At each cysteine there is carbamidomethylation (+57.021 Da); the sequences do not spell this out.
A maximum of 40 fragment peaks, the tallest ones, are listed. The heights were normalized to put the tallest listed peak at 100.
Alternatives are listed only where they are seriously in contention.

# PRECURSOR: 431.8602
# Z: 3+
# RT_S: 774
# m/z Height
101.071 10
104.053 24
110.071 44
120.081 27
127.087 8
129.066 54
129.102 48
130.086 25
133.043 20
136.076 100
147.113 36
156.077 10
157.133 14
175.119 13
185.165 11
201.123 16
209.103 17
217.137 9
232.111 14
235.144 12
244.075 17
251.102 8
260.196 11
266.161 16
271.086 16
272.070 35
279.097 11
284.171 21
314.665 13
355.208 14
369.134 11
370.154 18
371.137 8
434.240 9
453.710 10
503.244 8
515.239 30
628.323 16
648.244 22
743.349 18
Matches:
1. QCVYDLCAHK, probability 90%
Mods: only the fixed ones | Chemical formula: C54H84N16O17S2 | Monoisotopic mass: 1292.5642 Da | Mass error: -4.2 ppm | Bond coverage: 8 of 9 | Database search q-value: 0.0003 | Order taken from the database: Q1-C2
Assigned peaks: a1 at 101.071 | imm(H) at 110.071 | y1-H2O at 129.102 | y1-NH3 at 130.086 | imm(C(cam)) at 133.043 | imm(Y) at 136.076 | y1 at 147.113 | AH internal at 209.103 | YD-CO internal at 251.102 | y2-H2O at 266.161 | b2-H2O at 271.086 | b2-NH3 at 272.070 | YD internal at 279.097 | y2 at 284.171 | y5^2 at 314.665 | y3 at 355.208 | CAH internal at 369.134 | b3-H2O at 370.154 | b3-NH3 at 371.137 | y7^2 at 453.710 | y8^2 at 503.244 | y4 at 515.239 | y5 at 628.323 | b5-H2O at 648.244 | y6 at 743.349

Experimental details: Digestion of the proteins employed trypsin. Instrument: Q Exactive (fragmentation by HCD).